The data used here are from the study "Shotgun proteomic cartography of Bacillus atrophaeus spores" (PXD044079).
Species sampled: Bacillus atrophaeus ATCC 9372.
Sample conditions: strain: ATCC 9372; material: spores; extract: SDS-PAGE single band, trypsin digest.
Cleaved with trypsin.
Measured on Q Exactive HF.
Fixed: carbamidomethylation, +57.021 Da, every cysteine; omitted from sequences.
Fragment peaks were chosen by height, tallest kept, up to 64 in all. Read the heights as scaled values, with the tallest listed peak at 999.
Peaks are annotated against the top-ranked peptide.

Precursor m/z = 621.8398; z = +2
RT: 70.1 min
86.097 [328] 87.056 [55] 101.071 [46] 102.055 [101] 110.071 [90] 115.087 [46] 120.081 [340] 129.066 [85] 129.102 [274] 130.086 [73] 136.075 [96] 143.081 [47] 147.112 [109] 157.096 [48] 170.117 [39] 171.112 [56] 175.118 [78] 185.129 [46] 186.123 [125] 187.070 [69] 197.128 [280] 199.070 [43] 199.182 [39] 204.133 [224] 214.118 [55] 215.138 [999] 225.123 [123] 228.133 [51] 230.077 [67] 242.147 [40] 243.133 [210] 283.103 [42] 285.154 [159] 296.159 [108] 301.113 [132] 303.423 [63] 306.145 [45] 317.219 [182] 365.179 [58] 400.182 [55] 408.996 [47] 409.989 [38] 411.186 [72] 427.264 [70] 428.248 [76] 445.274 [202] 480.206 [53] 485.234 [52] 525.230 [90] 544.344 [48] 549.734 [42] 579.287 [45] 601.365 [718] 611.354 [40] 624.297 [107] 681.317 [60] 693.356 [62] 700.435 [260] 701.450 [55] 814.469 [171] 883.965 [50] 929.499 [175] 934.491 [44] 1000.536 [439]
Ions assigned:
| m/z | ion |
|---|---|
| 147.112 | y1 +K |
| 204.133 | y2 +G |
| 317.219 | y3 +L |
| 445.274 | y4 +Q |
| 544.344 | y5 +V |
| 601.365 | y6 +G |
| 700.435 | y7 +V |
| 814.469 | y8 +N |
| 929.499 | y9 +D |
| 1000.536 | y10 +A |
| 243.133 | b2 +EI |
| 129.102 | y1-H2O |
| 130.086 | y1-NH3 |
| 186.123 | y2-H2O |
| 427.264 | y4-H2O |
| 428.248 | y4-NH3 |
| 225.123 | b2-H2O |
| 296.159 | b3-H2O |
| 411.186 | b4-H2O |
| 525.230 | b5-H2O |
| 624.297 | b6-H2O |
| 681.317 | b7-H2O |
| 102.055 | a1 |
| 215.138 | a2 |
| 157.096 | internal VG |
| 171.112 | internal LG |
| 185.129 | internal IA |
| 187.070 | internal AD |
| 214.118 | internal NV |
| 228.133 | internal VQ |
| 230.077 | internal DN |
| 242.147 | internal QL |
| 285.154 | internal GVQ |
| 301.113 | internal ADN |
| 400.182 | internal ADNV |
| 86.097 | imm. L/I |
| 87.056 | imm. N |
| 101.071 | imm. Q |
Suggested sequence: EIADNVGVQLGK
Probability: 99%
Modifications: none
Chemical formula: C53H91N15O19
Mass error: +2.8 ppm
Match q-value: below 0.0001
Taxon: Bacillus atrophaeus
Measured neutral mass: 1241.665 Da
Order not shown by the fragments: E1-I2